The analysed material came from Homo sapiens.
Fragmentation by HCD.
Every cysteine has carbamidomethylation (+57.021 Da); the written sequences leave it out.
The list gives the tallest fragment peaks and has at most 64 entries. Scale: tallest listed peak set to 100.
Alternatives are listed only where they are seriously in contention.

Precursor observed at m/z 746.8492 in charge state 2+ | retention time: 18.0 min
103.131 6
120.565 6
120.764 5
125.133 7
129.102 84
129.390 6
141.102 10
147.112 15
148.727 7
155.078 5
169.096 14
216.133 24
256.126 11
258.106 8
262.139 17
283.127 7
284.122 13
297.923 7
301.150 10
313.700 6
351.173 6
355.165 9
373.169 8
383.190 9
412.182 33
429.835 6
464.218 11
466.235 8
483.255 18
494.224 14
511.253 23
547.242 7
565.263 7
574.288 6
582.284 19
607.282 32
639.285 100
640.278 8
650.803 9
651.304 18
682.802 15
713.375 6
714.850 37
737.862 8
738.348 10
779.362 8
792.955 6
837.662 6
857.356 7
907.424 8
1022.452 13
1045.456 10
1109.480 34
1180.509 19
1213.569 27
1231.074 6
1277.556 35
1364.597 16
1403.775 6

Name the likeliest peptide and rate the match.
- KSPASDQQLM[Oxidation]EDK	0.99

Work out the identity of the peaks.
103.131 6 unknown
120.565 6 unknown
120.764 5 unknown
125.133 7 unknown
129.102 84 y1-H2O
129.390 6 unknown
141.102 10 internal-PA-CO
147.112 15 y1
148.727 7 unknown
155.078 5 unknown
169.096 14 internal-PA
216.133 24 b2
256.126 11 internal-SPA
258.106 8 unknown
262.139 17 y2
283.127 7 unknown
284.122 13 unknown
297.923 7 unknown
301.150 10 unknown
313.700 6 unknown
351.173 6 unknown
355.165 9 unknown
373.169 8 y3-H2O
383.190 9 unknown
412.182 33 unknown
429.835 6 unknown
464.218 11 unknown
466.235 8 unknown
483.255 18 unknown
494.224 14 unknown
511.253 23 unknown
547.242 7 unknown
565.263 7 unknown
574.288 6 unknown
582.284 19 unknown
607.282 32 b11-H2O++
639.285 100 y11++
640.278 8 unknown
650.803 9 y12-CH4SO++
651.304 18 y5
682.802 15 y12++
713.375 6 unknown
714.850 37 prec-CH4SO++
737.862 8 unknown
738.348 10 prec-NH3++
779.362 8 y6
792.955 6 unknown
837.662 6 unknown
857.356 7 unknown
907.424 8 y7
1022.452 13 y8
1045.456 10 unknown
1109.480 34 y9
1180.509 19 y10
1213.569 27 b11-H2O
1231.074 6 unknown
1277.556 35 y11
1364.597 16 y12
1403.775 6 unknown

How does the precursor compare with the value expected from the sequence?
The m/z should be 746.8510 in theory, so the error is -2.5 ppm.

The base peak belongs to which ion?
The m/z 639.285 peak is y11++, meaning the last 11 residues (PASDQQLMEDK), charge 2+.